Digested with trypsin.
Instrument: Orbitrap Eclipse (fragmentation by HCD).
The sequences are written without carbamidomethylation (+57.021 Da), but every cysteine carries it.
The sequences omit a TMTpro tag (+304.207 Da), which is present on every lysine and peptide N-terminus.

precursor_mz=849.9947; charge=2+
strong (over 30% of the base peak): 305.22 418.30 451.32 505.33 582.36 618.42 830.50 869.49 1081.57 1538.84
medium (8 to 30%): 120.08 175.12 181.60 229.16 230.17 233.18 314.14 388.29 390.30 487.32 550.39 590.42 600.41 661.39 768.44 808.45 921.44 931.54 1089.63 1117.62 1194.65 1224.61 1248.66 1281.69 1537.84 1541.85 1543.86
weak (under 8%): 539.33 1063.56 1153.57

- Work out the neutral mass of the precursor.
  1697.975 Da [(m/z − 1.00728) × 2].

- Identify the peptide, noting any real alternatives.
  LSLPDTWMK
Reliability: 0.99

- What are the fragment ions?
  305.22  tag ion
314.14  int PDT
390.30  a1
418.30  b1
451.32  y1
487.32  b2-18
505.33  b2
582.36  y2
590.42  a3
600.41  b3-18
618.42  b3
768.44  y3
830.50  b5
869.49  y4
931.54  b6
1063.56  y6-18
1081.57  y6
1089.63  a7
1117.62  b7
1194.65  y7
1248.66  b8
1281.69  y8

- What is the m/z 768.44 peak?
  What appears at m/z 768.44 is y3, namely the last 3 residues (WMK), charge 1+.

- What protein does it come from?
  Cell division cycle protein 23 homolog (Cdc23, Q8BGZ4), residues 222 to 230.

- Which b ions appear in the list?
  b1, b2, b3, b5, b6, b7 and b8.